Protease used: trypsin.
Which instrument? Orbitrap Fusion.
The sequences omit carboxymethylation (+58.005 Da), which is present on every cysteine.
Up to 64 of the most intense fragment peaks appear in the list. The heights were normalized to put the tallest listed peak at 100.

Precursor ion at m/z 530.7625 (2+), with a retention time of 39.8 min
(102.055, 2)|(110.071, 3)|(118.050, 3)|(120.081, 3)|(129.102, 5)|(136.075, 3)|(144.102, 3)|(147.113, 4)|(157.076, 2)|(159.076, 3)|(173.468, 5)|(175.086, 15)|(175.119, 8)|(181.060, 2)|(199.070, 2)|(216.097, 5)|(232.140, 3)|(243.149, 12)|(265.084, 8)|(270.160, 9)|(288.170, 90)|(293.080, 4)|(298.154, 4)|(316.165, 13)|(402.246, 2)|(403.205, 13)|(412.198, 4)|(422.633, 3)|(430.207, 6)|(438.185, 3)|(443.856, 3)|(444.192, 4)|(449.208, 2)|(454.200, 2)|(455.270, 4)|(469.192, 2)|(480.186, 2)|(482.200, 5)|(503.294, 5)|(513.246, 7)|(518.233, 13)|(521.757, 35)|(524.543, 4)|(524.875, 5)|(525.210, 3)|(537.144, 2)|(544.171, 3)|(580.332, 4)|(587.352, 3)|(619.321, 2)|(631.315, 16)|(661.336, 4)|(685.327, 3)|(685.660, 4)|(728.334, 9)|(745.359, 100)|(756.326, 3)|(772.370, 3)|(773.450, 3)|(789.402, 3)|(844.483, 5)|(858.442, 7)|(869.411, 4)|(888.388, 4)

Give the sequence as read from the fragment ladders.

In neutral form, the 2+ precursor at m/z 530.7625 has a mass of 1059.510 Da.

y series (read from the C-terminus; start 19.018, water plus a proton):
y1 175.119: +156.101 = R
y3 403.205: +228.086 = a gap (could be M + P, or N + N, in either order)
y4 518.233: +115.028 = D
y5 631.315: +113.082 = L/I
y6 745.359: +114.044 = N
y7 858.442: +113.083 = L/I
MH+ - last y ion: 202.08 = a gap (could be A + M, or D + S, or T + T, in either order)

b series | from N-terminus | start H+ (1.007):
b? 316.165: +315.158 = an unassigned stretch
b? 430.207: +114.042 = N

Partial sequence: [gap 202.08]LNLD[gap 228.086]R. Read L as L or I.

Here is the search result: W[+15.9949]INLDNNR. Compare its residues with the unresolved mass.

202.08 Da is W[+15.9949], whose residues add up to 202.074.
228.086 Da is NN, whose residues add up to 228.086.
The peptide's calculated mass is 1059.510 Da.

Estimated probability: 90%
Peak assignments:
175.119	y1
403.205	y3
518.233	y4
631.315	y5
745.359	y6
858.442	y7
316.165	b2
430.207	b3
728.334	y6-NH3
298.154	b2-H2O
412.198	b3-H2O
175.086	a1
288.170	a2
521.757	precursor-H2O++